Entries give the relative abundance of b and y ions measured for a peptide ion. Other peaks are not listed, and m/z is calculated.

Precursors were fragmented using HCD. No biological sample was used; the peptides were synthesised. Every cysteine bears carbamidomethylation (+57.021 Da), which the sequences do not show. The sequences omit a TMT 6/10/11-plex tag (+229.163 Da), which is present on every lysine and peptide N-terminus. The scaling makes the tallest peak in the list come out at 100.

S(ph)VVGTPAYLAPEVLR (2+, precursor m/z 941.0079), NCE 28
[175.119,37] <y1>
[288.203,9] <y2>
[387.271,26] <y3>
[397.169,88] <b1>
[496.237,18] <b2>
[595.305,100] <b3>
[613.367,70] <y5>
[652.327,30] <b4>
[684.404,43] <y6>
[753.375,38] <b5>
[797.488,20] <y7>
[921.464,13] <b7>
[960.551,15] <y8>
[1031.588,6] <y9>
[1084.528,8] <b8>
[1128.641,97] <y10>
[1197.612,12] <b9>
[1229.689,14] <y11>
[1268.649,22] <b10>
[1286.710,43] <y12>
[1385.779,27] <y13>
[1484.847,21] <y14>

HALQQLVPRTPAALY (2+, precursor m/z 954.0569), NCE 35
[182.081,4] <y1>
[295.165,4] <y2>
[367.229,100] <b1>
[438.266,78] <b2>
[510.314,3] <b7^2>
[534.292,9] <y5>
[551.350,37] <b3>
[635.340,3] <y6>
[636.891,9] <b9^2>
[679.409,26] <b4>
[687.414,3] <b10^2>
[771.459,8] <b12^2>
[791.441,3] <y7>
[806.978,15] <b13^2>
[807.467,34] <b5>
[863.520,9] <b14^2>
[888.494,38] <y8>
[920.552,26] <b6>
[987.562,10] <y9>
[1019.620,30] <b7>
[1100.646,10] <y10>
[1116.673,1] <b8>
[1228.705,8] <y11>
[1356.763,9] <y12>
[1469.848,9] <y13>
[1540.885,9] <y14>
[1541.911,6] <b12>

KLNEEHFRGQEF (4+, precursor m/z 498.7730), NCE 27
[166.086,30] <y1>
[403.905,16] <b6^3>
[407.781,5] <b3^2>
[460.722,7] <y7^2>
[472.302,41] <b4^2>
[504.961,5] <b8^3>
[523.968,5] <b9^3>
[525.244,9] <y8^2>
[536.824,36] <b5^2>
[566.654,36] <b10^3>
[605.353,5] <b6^2>
[609.669,100] <b11^3>
[636.310,5] <y5>
[783.378,11] <y6>
[920.437,2] <y7>

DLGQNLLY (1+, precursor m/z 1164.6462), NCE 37
[345.197,100] <b1>
[458.281,35] <b2>
[515.303,39] <b3>
[643.361,54] <b4>
[757.404,86] <b5>
[870.488,19] <b6>
[983.572,3] <b7>